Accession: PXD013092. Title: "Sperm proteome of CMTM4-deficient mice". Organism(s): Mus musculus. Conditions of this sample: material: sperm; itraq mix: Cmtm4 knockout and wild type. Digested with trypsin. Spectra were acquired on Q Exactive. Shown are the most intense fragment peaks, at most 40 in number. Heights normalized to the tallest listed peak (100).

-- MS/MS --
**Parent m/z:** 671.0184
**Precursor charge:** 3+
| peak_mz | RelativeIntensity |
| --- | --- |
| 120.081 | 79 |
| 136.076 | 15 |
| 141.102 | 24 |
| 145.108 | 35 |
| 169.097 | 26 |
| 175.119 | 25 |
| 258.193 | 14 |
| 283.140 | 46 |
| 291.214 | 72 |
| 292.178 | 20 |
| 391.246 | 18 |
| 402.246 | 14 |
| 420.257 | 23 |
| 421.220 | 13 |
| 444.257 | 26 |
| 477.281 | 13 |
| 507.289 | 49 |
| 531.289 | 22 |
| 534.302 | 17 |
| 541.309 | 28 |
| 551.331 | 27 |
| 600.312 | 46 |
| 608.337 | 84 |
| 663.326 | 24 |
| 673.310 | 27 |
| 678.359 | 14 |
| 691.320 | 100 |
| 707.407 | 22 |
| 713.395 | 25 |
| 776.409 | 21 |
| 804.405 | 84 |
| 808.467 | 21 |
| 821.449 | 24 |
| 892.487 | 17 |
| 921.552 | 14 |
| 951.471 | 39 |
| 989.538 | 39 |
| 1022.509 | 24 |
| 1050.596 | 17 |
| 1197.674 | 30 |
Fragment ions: y1+ 291.214; y2+ 420.257; y3+ 507.289; y4+ 608.337; y5+ 707.407; y6+ 821.449; y7+ 892.487; y8+ 989.538; b1+ 258.193; b3+ 444.257; b4+ 531.289; b5+ 691.320; b6+ 804.405; b7+ 951.471; b8+ 1022.509; y2-H2O+ 402.246; b5-H2O+ 673.310; a5+ 663.326; a6+ 776.409; int AP-CO 141.102; int AP 169.097; int PAN 283.140; imm F 120.081; tag ion 145.108
Peptide: [+144.1021]-LGESC[+57.0215]IFAPANVTSEK[+144.1021]
Conf.: very strong
Modifications: an iTRAQ 4-plex tag on the N-terminus, carbamidomethylation on C5 and an iTRAQ 4-plex tag on K16; Theoretical neutral mass: 2010.0336 Da; Precursor mass error: -0.1 ppm; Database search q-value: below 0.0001; Measured neutral mass: 2010.033 Da; Residues whose order the peaks leave open: G2-E3